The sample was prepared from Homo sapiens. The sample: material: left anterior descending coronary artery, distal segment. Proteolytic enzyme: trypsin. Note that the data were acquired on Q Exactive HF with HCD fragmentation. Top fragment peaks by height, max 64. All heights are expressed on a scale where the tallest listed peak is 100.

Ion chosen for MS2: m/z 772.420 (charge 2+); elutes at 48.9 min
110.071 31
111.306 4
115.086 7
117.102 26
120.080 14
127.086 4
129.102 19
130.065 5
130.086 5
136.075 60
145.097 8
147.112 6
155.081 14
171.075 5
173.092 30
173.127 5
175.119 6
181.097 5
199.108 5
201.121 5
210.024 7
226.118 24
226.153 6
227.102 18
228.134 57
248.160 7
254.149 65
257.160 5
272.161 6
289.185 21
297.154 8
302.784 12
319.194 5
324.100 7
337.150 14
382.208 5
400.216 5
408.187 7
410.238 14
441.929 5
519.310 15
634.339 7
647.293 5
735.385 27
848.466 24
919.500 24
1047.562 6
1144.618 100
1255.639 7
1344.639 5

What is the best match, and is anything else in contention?
* ATVQPQAITDSLATK (confidence 0.99)

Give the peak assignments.
1144.618	y11
254.149	b3-18
228.134	internal VQ
173.092	b2
735.385	y7
919.500	y9
226.118	internal QP
848.466	y8
129.102	y1-18
519.310	y5
155.081	b2-18
410.238	internal PQAI
297.154	internal PQA
145.097	a2
248.160	y2
1255.639	y12-17
634.339	y6
147.112	y1
272.161	b3
1047.562	y10
130.086	y1-17
201.121	internal TV
173.127	internal TV-28
319.194	y3
382.208	b4-18
400.216	b4

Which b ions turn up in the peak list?
b2, b3 and b4.